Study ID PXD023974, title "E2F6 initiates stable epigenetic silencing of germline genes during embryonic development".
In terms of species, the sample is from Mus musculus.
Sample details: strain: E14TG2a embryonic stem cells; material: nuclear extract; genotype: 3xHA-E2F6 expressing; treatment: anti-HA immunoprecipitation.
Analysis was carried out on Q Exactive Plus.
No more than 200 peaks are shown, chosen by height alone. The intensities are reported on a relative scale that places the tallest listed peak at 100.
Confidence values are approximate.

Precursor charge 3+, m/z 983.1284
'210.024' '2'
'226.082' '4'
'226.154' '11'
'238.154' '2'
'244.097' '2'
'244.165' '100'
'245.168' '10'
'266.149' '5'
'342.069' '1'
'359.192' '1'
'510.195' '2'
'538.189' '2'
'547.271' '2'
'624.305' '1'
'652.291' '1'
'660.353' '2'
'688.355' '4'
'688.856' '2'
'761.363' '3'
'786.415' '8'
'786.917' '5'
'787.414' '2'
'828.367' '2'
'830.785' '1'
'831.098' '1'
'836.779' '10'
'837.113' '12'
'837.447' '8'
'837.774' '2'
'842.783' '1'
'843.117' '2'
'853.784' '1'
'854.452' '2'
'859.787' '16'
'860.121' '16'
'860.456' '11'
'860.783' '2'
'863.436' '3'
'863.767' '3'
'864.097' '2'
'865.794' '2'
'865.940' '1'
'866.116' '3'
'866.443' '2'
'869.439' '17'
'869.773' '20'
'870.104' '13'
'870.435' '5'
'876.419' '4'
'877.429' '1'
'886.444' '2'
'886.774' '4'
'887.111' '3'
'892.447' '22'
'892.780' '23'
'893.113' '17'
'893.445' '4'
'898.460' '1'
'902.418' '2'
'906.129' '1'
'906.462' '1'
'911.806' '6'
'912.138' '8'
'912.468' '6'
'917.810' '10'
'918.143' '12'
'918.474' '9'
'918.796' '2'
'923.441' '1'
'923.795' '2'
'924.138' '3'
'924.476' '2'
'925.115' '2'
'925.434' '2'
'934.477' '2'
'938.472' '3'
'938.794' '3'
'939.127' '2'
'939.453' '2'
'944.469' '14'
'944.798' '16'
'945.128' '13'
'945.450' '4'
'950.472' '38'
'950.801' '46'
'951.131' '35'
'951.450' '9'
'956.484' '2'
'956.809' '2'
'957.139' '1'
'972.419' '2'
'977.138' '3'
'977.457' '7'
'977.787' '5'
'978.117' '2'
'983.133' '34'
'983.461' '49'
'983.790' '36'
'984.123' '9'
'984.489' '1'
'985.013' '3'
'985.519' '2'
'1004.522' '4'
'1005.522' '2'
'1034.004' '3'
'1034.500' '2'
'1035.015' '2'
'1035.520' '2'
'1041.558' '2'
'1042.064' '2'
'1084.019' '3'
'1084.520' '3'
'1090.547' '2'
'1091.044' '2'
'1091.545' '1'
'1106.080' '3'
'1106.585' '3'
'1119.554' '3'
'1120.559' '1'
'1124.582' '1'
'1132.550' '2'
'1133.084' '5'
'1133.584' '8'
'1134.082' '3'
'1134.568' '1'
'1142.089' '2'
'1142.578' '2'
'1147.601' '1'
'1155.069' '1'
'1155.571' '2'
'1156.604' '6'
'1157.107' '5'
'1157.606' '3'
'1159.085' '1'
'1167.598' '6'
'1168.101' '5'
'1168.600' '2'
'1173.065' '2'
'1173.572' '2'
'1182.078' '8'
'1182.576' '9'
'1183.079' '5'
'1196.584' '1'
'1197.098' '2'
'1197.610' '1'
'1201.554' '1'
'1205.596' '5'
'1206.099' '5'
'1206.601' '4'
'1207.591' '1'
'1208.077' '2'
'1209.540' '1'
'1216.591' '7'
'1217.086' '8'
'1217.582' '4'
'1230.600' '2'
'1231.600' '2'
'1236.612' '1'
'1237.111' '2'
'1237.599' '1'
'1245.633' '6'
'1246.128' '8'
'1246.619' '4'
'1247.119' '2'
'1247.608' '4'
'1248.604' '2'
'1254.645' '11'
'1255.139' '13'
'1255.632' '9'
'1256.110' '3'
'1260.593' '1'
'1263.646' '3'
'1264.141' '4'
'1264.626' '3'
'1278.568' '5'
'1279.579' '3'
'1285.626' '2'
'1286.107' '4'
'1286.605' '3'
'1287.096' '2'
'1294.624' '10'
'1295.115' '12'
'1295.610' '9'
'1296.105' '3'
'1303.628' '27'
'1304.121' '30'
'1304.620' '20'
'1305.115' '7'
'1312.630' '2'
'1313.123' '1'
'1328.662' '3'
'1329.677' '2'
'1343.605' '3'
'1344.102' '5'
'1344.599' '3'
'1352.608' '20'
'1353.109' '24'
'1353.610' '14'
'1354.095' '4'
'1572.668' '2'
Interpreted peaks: 244.165 -> y2, 983.461 -> precursor^3 isotope, 950.801 -> precursor-98^3 isotope, 950.472 -> precursor-98^3, 983.790 -> precursor^3 2nd isotope, 951.131 -> precursor-98^3 2nd isotope, 983.133 -> precursor^3, 1353.109 -> b24^2 isotope, 869.773 -> y23^3 isotope, 1352.608 -> b24^2, 869.439 -> y23^3, 1353.610 -> b24^2 2nd isotope, 870.104 -> y23^3 2nd isotope, 226.154 -> y2-18, 245.168 -> y2 isotope, 951.450 -> precursor-98^3 3rd isotope, 984.123 -> precursor^3 3rd isotope, 786.415 -> y14^2, 977.457 -> precursor-17^3, 1156.604 -> y21-98^2, 1206.099 -> y21^2 isotope, 1157.107 -> y21-98^2 isotope, 870.435 -> y23^3 3rd isotope, 977.787 -> precursor-17^3 isotope, 1278.568 -> b12-98, 786.917 -> y14^2 isotope, 1344.102 -> b24-18^2 isotope, 1205.596 -> y21^2, 1004.522 -> y9, 876.419 -> y8, 688.355 -> y12^2, 1354.095 -> b24^2 3rd isotope, 1206.601 -> y21^2 2nd isotope, 1344.599 -> b24-18^2 2nd isotope, 1343.605 -> b24-18^2, 1157.606 -> y21-98^2 2nd isotope, 1119.554 -> y10, 1279.579 -> b12-98 isotope, 1106.585 -> y20-98^2 isotope, 1034.004 -> y18^2, 1106.080 -> y20-98^2, 985.013 -> y18-98^2, 688.856 -> y12^2 isotope, 1041.558 -> y19-98^2, 1034.500 -> y18^2 isotope, 1091.044 -> y19^2 isotope, 1035.520 -> y18^2 3rd isotope, 787.414 -> y14^2 2nd isotope, 985.519 -> y18-98^2 isotope, 547.271 -> y5, 1035.015 -> y18^2 2nd isotope, 1090.547 -> y19^2, 660.353 -> y6, 510.195 -> a5, 1042.064 -> y19-98^2 isotope, 1005.522 -> y9 isotope, 244.097 -> internal-QD, 972.419 -> b17^2, 925.115 -> y24^3, 538.189 -> b5, 1197.098 -> y21-18^2 isotope, 1572.668 -> b14, 978.117 -> precursor-17^3 2nd isotope, 1155.571 -> y20^2 isotope, 1196.584 -> y21-18^2, 923.441 -> b17-98^2, 1197.610 -> y21-18^2 2nd isotope, 877.429 -> y8 isotope, 1120.559 -> y10 isotope, 359.192 -> y3, 1209.540 -> b11, 1091.545 -> y19^2 2nd isotope, 1155.069 -> y20^2, 342.069 -> b3, 624.305 -> y11^2
Possible sequences:
1) SSS[+79.9663]PVTELTARS[+79.9663]PVKQDKSEISTDPK, probability 55%
2) S[+79.9663]SSPVTELTARS[+79.9663]PVKQDKSEISTDPK, probability 30%
3) SS[+79.9663]SPVTELTARS[+79.9663]PVKQDKSEISTDPK, probability 15%
Localization is not certain.
From protein: Serine/arginine repetitive matrix protein 2 (Srrm2, Q8BTI8); Protein positions: 1066-1091; Species: Mus musculus